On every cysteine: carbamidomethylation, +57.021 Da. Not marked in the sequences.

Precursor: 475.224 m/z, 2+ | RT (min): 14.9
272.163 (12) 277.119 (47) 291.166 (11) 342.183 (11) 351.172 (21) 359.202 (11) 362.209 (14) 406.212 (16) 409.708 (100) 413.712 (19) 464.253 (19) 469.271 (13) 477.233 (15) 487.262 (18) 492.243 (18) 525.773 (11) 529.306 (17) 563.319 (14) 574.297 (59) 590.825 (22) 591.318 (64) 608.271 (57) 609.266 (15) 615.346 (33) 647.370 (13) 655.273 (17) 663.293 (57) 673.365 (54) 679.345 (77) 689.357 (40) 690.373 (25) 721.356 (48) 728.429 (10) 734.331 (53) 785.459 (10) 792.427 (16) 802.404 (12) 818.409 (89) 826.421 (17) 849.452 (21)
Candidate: MPISDMQK
Probability: 90%
Mods: none
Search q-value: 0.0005
Observed mass: 948.433 Da
Explained peaks:
406.212	y(3) +MQK
608.271	y(5) +SD
721.356	y(6) +I
818.409	y(7) +P
409.708	y(7)²⁺
342.183	b(3) +MPI
Looks chimeric with: KTDFVVAGEDAGSK, charge 3, m/z 475.24; its peaks: y(3) 291.166, y(5) 477.233, b(4) 492.243, b(5) 591.318, y(7) 663.293, y(8) 734.331

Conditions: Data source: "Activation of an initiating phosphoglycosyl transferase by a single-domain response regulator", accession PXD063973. Sample source (organism): Myxococcus xanthus DK 1622. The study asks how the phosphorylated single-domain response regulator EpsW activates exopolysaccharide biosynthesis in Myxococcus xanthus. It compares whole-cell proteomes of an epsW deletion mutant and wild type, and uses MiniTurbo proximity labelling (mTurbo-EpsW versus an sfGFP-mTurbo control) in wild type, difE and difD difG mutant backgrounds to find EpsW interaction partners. Experimental condition: strain: DK1622 background; material: cells. Digestion of the proteins employed trypsin. These are HCD spectra acquired on Orbitrap Exploris 480.